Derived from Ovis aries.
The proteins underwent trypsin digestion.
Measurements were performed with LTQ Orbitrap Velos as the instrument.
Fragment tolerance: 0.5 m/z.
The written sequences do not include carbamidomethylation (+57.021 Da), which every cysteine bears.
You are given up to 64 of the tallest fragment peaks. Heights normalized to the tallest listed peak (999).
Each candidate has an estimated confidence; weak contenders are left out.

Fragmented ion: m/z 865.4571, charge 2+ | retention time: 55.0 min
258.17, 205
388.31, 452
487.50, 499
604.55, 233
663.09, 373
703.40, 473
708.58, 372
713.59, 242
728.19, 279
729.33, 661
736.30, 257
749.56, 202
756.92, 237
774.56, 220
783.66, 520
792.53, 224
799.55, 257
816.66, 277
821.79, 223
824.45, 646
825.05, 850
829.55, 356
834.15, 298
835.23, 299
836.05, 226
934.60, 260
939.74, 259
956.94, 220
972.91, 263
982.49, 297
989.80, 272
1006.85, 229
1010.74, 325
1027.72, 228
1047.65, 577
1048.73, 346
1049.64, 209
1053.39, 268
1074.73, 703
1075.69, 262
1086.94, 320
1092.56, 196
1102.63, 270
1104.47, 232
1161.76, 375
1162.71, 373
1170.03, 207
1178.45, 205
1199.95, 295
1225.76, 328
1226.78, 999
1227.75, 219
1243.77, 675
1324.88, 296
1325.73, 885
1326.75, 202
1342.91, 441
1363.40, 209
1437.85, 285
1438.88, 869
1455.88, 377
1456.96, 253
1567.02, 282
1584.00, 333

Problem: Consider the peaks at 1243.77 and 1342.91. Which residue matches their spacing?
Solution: A difference of 99.14 is observed; it matches valine (V), residue mass 99.07.

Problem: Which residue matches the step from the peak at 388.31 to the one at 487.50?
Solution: Between the peaks lies a gap of 99.19, matching valine (V), for which the residue mass is 99.07.

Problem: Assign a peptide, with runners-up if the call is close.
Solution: QGESEINRISEVLQK
How sure: 0.99

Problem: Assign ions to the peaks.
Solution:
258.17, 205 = n/a
388.31, 452 = y3
487.50, 499 = y4
604.55, 233 = n/a
663.09, 373 = n/a
703.40, 473 = y6
708.58, 372 = y12++
713.59, 242 = n/a
728.19, 279 = n/a
729.33, 661 = n/a
736.30, 257 = n/a
749.56, 202 = n/a
756.92, 237 = n/a
774.56, 220 = n/a
783.66, 520 = n/a
792.53, 224 = b14++ or y14-H2O++
799.55, 257 = y7-NH3
816.66, 277 = y7
821.79, 223 = n/a
824.45, 646 = n/a
825.05, 850 = n/a
829.55, 356 = n/a
834.15, 298 = n/a
835.23, 299 = n/a
836.05, 226 = n/a
934.60, 260 = n/a
939.74, 259 = n/a
956.94, 220 = n/a
972.91, 263 = y8
982.49, 297 = n/a
989.80, 272 = n/a
1006.85, 229 = n/a
1010.74, 325 = n/a
1027.72, 228 = b9
1047.65, 577 = n/a
1048.73, 346 = n/a
1049.64, 209 = n/a
1053.39, 268 = n/a
1074.73, 703 = n/a
1075.69, 262 = n/a
1086.94, 320 = y9
1092.56, 196 = n/a
1102.63, 270 = n/a
1104.47, 232 = n/a
1161.76, 375 = n/a
1162.71, 373 = n/a
1170.03, 207 = n/a
1178.45, 205 = n/a
1199.95, 295 = y10
1225.76, 328 = b11-H2O
1226.78, 999 = n/a
1227.75, 219 = n/a
1243.77, 675 = b11
1324.88, 296 = b12-H2O
1325.73, 885 = n/a
1326.75, 202 = n/a
1342.91, 441 = b12
1363.40, 209 = n/a
1437.85, 285 = b13-H2O
1438.88, 869 = n/a
1455.88, 377 = b13
1456.96, 253 = b13 iso1
1567.02, 282 = b14-NH3
1584.00, 333 = b14

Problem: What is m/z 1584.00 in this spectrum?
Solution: The ion b14 gives the peak at m/z 1584.00; it corresponds to the first 14 residues (QGESEINRISEVLQ), charge 1+.

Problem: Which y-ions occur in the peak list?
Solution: y3, y4, y6, y7, y8, y9, y10 and y12.

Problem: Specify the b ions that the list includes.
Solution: b9, b11, b12, b13 and b14.

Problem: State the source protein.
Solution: Cytoskeleton-associated protein 4 (JEQ12_014754, A0A836AKH0), residues 186 to 200 (other genes whose proteins hold it: 1).